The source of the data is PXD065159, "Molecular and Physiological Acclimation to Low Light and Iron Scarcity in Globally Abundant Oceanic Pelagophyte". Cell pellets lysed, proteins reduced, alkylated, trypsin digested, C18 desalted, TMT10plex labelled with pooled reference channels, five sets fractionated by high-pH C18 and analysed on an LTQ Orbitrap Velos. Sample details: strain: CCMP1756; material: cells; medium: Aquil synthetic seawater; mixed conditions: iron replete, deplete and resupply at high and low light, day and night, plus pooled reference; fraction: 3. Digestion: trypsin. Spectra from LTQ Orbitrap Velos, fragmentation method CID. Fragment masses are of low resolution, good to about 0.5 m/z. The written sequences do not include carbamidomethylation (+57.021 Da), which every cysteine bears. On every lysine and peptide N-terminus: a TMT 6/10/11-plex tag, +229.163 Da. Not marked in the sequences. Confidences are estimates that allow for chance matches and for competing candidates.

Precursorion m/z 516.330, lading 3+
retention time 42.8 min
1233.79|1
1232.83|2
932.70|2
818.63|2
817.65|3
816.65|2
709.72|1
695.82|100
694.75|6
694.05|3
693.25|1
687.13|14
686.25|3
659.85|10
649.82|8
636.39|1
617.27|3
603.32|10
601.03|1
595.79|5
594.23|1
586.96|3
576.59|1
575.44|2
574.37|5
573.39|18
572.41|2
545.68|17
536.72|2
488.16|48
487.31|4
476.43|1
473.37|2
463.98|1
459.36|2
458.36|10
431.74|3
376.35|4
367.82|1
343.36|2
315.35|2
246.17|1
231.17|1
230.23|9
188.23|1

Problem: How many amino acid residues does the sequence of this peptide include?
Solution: It has 7 residues.

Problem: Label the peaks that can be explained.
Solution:
mz,ion
488.16,y4++
573.39,b3
545.68,y5++
603.32,y6++
458.36,b2
574.37,b3 13C
376.35,y1
343.36,b1
459.36,b2 13C

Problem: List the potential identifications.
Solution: IDDLQKK
Certainty: fairly high, 95%